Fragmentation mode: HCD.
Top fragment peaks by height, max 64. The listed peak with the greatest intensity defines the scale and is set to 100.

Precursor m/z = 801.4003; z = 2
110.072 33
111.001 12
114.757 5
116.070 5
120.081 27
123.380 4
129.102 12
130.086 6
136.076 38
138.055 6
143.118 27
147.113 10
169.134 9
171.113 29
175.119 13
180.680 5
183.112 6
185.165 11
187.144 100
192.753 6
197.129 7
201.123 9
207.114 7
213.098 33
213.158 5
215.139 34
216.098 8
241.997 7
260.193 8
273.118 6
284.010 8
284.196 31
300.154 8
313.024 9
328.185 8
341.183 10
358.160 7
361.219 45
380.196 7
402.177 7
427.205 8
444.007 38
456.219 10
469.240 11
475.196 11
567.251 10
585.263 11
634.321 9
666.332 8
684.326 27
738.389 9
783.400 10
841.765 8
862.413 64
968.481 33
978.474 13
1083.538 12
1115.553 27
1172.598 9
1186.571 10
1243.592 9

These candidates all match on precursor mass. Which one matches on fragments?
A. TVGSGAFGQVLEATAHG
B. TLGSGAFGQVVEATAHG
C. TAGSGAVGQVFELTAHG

Answer: B
Count of matched b and y ions: 4 for A, 11 for B and 1 for C.

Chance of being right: 99%
Peak identities:
immonium H	110.072
immonium F	120.081
int. LG-CO	143.118
int. LG	171.113
a(2)+	187.144
b(2)-H2O+	197.129
y(2)+	213.098
b(2)+	215.139
int. SGA	216.098
int. GSGA	273.118
int. VEA	300.154
int. VVE	328.185
b(4)-H2O+	341.183
y(5)+	456.219
b(6)-H2O+	469.240
y(6)-H2O+	567.251
y(6)+	585.263
b(7)+	634.321
y(7)+	684.326
y(8)+	783.400
y(10)+	968.481
y(11)+	1115.553
y(12)+	1186.571
y(13)+	1243.592